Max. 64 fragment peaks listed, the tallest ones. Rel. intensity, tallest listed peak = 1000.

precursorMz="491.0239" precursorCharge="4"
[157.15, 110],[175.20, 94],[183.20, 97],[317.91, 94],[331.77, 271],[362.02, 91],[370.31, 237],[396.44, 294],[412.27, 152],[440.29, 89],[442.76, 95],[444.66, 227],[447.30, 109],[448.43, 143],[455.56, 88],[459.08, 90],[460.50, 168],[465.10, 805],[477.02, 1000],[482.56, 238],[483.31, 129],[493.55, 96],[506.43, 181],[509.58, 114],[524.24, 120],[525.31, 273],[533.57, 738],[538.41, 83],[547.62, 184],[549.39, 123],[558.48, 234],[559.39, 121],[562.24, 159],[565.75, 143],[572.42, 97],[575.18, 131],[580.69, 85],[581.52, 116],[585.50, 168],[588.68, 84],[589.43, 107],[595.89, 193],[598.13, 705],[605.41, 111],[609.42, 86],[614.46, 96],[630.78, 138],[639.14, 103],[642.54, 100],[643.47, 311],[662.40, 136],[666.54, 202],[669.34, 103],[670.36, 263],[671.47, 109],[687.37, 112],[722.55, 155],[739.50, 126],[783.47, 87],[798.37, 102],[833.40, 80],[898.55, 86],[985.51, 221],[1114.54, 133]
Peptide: [Carbamidomethyl]-VMNDLHEIGGVPVVLRR
Certainty: very low
Other candidates: VMNDLH[Carbamidomethyl]EIGGVPVVLRR [very low]; VMND[Carbamidomethyl]LHEIGGVPVVLRR [very low]; VM[Carbamidomethyl]NDLHEIGGVPVVLRR [very low]
These differ only in where the modification sits.
Observed mass: 1960.066 Da
Explained peaks, taking the likeliest candidate: 175.20 y1 +R, 642.54 y5, 739.50 y6 +P, 370.31 y6(2+), 448.43 y8(2+) +GV, 477.02 y9(2+) +G, 533.57 y10(2+) +I, 598.13 y11(2+) +E, 666.54 y12(2+) +H, 482.56 y13(3+) +L, 562.24 b10(2+), 157.15 b1 or y1-H2O

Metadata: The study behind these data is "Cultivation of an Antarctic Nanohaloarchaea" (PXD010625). Sample details: run type: fraction series; organism: Candidatus Nanohaloarchaeum antarcticus with Halorubrum lacusprofundi (enrichment co-culture); material: cells (whole cell protein extract); extract: SDS-PAGE gel slice, in-gel trypsin digest; fraction: gel slice 52-95 kDa. Proteins were subjected to digestion with trypsin. Analysis was carried out on Orbitrap Fusion Lumos. Fragment tolerance: 0.5 m/z.